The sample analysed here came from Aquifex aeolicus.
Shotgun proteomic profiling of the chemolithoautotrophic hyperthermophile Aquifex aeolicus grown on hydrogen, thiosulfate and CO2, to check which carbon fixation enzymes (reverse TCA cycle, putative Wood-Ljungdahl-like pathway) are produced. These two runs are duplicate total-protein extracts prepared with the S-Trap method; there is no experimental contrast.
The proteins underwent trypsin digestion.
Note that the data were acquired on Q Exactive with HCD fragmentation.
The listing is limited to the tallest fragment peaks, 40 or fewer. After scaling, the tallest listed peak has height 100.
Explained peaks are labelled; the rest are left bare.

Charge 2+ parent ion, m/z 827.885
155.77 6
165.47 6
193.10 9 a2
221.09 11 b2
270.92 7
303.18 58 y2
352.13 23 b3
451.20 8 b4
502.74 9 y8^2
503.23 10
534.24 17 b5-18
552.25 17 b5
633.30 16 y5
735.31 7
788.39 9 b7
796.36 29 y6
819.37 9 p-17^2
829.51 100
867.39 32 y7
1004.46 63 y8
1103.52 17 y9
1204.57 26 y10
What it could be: {"GYMVTVHAYTNDQR": "99%"}
PTMs: none
Calculated mass: 1653.7569 Da
Matched intensity: 72%
Bonds covered: 9 of 13
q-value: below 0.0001
Source protein: Glyceraldehyde-3-phosphate dehydrogenase (gap, O67161)
Protein positions: 173-186
Protein's organism: Aquifex aeolicus
Observed mass: 1653.755 Da
Residues the ladder does not order: G1-Y2, T10-D12, Q13-R14